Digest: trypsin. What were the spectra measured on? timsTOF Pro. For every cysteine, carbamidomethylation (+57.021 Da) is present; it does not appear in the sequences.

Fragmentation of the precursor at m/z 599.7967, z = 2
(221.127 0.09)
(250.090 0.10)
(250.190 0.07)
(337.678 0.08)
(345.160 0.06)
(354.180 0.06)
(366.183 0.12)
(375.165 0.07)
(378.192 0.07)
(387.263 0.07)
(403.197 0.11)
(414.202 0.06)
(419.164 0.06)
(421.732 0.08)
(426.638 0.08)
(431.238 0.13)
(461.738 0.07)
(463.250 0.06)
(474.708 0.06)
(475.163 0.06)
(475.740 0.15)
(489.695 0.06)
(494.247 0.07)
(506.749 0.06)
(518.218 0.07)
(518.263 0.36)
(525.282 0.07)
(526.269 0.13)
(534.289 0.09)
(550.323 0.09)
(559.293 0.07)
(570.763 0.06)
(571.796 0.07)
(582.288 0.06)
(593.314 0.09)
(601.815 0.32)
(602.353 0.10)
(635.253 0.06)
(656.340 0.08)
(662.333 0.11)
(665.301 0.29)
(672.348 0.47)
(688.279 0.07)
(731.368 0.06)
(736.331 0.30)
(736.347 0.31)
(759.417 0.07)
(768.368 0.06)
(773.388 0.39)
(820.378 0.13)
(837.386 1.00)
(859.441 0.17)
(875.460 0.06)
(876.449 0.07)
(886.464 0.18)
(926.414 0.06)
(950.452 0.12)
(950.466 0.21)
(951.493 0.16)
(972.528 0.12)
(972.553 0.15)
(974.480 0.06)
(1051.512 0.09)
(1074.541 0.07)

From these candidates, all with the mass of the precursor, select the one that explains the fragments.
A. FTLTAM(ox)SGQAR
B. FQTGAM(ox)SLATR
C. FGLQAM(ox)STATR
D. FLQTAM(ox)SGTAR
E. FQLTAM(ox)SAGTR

Choice A, FTLTAM(ox)SGQAR. How many b and y ions does each candidate match? 12 for A, 2 for B, 2 for C, 2 for D and 2 for E.

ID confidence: 99%
Peaks accounted for: {"a2": 221.13, "y4-NH3": 414.20, "y4": 431.24, "b4": 463.25, "y9^2": 475.74, "y5": 518.26, "y10^2": 526.27, "b5": 534.29, "y6": 665.30, "y7": 736.35, "b7": 768.37, "y8-CH4SO": 773.39, "y8-NH3": 820.38, "y8": 837.39, "y9": 950.47, "y10": 1051.51}